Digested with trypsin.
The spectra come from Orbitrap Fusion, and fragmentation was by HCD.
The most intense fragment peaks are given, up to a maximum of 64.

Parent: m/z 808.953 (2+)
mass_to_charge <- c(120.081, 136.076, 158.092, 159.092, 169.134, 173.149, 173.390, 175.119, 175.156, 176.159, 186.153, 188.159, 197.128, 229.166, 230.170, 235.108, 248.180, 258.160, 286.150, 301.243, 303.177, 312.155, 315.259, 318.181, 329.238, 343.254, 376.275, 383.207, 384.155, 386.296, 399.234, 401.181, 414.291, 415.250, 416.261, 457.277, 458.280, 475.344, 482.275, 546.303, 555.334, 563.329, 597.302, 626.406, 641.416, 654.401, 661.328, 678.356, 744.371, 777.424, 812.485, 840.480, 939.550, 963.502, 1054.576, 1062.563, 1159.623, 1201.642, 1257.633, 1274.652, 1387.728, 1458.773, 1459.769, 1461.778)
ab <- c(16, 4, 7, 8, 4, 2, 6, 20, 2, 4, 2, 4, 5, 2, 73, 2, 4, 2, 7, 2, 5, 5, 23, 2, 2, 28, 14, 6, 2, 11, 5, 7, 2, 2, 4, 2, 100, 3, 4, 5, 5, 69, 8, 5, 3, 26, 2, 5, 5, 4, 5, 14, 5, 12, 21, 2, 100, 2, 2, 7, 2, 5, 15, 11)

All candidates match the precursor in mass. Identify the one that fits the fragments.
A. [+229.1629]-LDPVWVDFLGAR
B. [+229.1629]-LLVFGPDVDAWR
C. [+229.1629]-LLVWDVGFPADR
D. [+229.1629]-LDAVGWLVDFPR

Answer A: [+229.1629]-LDPVWVDFLGAR.

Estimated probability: 99%
Explained peaks: 175.12 [y1], 303.18 [y3], 416.26 [y4], 563.33 [y5], 678.36 [y6], 777.42 [y7], 963.50 [y8], 1062.56 [y9], 1159.62 [y10], 1274.65 [y11], 343.25 [b1], 458.28 [b2], 555.33 [b3], 654.40 [b4], 840.48 [b5], 939.55 [b6], 1054.58 [b7], 1201.64 [b8], 158.09 [y1-17], 286.15 [y3-17], 399.23 [y4-17], 546.30 [y5-17], 661.33 [y6-17], 1257.63 [y11-17], 315.26 [a1], 626.41 [a4], 812.49 [a5], 169.13 [PV-28 internal], 197.13 [PV internal], 312.16 [DPV internal], 318.18 [FLG internal], 383.21 [PVW internal], 401.18 [WVD internal], 482.28 [PVWV internal], 597.30 [PVWVD internal], 744.37 [PVWVDF internal], 120.08 [Imm-F], 159.09 [Imm-W], 230.17 [whole tag]